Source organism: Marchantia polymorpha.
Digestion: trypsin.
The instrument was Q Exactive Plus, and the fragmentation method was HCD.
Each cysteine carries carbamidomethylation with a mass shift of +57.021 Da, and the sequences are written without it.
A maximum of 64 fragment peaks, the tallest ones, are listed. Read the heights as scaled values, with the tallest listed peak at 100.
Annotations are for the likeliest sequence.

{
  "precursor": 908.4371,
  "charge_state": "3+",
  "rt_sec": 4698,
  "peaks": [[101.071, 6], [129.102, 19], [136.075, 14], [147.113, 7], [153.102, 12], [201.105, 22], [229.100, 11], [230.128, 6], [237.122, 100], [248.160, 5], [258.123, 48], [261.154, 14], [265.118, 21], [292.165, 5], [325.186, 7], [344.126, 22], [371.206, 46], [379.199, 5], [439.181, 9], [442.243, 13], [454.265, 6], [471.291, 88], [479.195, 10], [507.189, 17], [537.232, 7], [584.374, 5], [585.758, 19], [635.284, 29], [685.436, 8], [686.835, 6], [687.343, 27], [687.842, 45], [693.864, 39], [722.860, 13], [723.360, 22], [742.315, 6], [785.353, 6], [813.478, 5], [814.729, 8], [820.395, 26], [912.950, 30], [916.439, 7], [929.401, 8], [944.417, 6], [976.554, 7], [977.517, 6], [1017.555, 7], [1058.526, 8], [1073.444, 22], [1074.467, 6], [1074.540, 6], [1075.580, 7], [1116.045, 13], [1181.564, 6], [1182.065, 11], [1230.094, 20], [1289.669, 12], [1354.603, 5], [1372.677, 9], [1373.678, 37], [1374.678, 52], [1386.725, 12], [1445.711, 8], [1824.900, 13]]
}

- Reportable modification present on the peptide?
  None.

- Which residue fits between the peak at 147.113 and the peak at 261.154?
  The residue mass of asparagine (N) is 114.043, which matches the gap of 114.041.

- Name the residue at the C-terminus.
  The residue is lysine (K).

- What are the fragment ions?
  147.113 is y(1), 261.154 is y(2), 471.291 is y(4), 584.374 is y(5), 813.478 is y(7), 976.554 is y(8), 1289.669 is y(11), 1386.725 is y(12), 693.864 is y(12)++, 1824.900 is y(16), 912.950 is y(16)++, 1058.526 is y(18)++, 1116.045 is y(19)++, 1181.564 is y(20)++, 1230.094 is y(21)++, 820.395 is y(21)+++, 265.118 is b(2), 129.102 is y(1)-H2O, 454.265 is y(4)-NH3, 237.122 is a(2), 325.186 is internal-PLN, 344.126 is internal-PMD, 439.181 is internal-PPDE, 507.189 is internal-YPMD, 635.284 is internal-PMDYK, 101.071 is imm. Q, 136.075 is imm. Y, 1182.065 is y(20)++ isotope

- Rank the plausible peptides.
  TYPMDYKPPDEPPSEYQTIPLNK (99%)
Probable second peptide in the scan: AWLAPSDGPPQTTIMTK, charge 2, m/z 907.46; its peaks: 248.160 is y(2), 258.123 is b(2), 371.206 is b(3), 379.199 is y(3), 442.243 is b(4), 1372.677 is y(13)